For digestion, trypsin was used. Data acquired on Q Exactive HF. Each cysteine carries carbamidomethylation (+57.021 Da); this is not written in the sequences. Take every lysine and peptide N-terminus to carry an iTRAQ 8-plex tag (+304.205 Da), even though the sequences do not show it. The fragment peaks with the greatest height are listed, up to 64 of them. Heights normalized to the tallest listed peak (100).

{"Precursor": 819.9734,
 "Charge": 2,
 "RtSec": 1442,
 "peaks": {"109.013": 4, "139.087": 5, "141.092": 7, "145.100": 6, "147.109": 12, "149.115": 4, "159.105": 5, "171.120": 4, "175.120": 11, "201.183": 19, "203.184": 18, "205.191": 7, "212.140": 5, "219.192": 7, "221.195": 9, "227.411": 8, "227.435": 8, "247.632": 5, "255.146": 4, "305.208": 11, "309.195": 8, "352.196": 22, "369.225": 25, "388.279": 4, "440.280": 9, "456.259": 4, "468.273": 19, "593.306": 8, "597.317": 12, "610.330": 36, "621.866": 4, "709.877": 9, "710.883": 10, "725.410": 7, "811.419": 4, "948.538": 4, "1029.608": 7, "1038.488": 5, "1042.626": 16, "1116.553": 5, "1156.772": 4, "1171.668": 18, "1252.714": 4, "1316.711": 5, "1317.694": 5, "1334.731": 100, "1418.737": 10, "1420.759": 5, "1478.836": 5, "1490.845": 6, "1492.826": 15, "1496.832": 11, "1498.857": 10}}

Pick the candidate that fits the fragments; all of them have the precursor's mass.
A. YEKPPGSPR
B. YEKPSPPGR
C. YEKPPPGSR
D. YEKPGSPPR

D, sequence YEKPGSPPR.

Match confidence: 99%
Matched peaks: 175.120 = y1 | 255.146 = y2-NH3 | 352.196 = y3-NH3 | 369.225 = y3 | 440.280 = a1 | 456.259 = y4 | 468.273 = b1 | 593.306 = y6-NH3 | 597.317 = b2 | 610.330 = y6 | 1029.608 = b3 | 1042.626 = y7 | 1171.668 = y8 | 1252.714 = b6-H2O